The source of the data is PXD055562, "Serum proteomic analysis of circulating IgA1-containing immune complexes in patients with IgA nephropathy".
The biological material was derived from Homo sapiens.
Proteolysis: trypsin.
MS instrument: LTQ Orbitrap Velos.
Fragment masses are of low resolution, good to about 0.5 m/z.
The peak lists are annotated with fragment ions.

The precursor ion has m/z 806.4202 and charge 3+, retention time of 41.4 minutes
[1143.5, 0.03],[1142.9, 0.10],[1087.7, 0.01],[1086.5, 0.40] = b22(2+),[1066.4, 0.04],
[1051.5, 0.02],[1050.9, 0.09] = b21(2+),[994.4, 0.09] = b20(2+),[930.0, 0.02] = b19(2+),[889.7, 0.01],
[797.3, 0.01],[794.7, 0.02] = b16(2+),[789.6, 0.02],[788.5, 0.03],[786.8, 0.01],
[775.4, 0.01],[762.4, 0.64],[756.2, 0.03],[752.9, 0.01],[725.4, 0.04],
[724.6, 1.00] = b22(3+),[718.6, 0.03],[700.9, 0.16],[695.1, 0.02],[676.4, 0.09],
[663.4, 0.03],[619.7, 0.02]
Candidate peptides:
- AEGAWPRGPGPGAVQREAAELAAR (90%)
PTMs: none
Chemical formula: C104H165N35O32
Monoisotopic mass: 2416.2360 Da
Explained intensity: 55%
Cleavages seen: 5 of 23
From protein: Homeobox protein HMX1 (HMX1, Q9NP08)
Location: 147-170
Precursor neutral mass: 2416.239 Da
Stretches of unproven order: A1-R16, E17-A19, A23-R24